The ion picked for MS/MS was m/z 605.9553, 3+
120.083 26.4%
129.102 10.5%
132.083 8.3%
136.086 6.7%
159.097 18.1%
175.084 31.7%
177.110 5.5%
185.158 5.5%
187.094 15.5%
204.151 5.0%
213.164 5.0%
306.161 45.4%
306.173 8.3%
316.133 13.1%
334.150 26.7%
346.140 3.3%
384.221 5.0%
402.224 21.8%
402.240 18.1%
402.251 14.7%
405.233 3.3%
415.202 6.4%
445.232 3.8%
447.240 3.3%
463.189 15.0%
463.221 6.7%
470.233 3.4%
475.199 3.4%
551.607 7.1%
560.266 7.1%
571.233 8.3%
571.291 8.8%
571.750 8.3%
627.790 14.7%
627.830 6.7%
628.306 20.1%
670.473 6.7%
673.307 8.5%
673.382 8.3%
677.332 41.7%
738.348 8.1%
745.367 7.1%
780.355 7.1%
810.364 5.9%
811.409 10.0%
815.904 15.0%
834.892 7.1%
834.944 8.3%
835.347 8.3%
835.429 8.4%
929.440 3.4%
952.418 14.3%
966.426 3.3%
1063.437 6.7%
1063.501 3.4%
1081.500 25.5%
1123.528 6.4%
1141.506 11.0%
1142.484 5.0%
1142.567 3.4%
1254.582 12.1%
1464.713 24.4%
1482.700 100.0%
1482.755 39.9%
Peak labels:
mz,ion
402.24,y(4)
470.23,y(9)^2
1141.51,y(11)
1254.58,y(12)
627.79,y(12)^2
677.33,y(13)^2
1482.70,y(14)
834.89,y(15)^2
334.15,b(2)
463.19,b(3)
129.10,y(1)-H2O
384.22,y(4)-H2O
1464.71,y(14)-H2O
306.16,a(2)
120.08,F immonium
Interpretation: FWEVISDEHGVDPTGK
ID confidence: 90%
PTMs: none
Calculated mass: 1814.8475 Da
Explained intensity: 44%
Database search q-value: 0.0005
Observed mass: 1814.844 Da
Order not shown by the fragments: S6-D7, E8-D12, P13-K16

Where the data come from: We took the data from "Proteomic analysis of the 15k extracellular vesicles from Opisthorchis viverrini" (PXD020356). The biological material was derived from Opisthorchis viverrini. Sample details: material: extracellular vesicles pelleting at 15,000 g (microvesicles); extract: EV cargo (luminal) proteins. Cleavage enzyme: trypsin. The instrument used was TripleTOF 6600.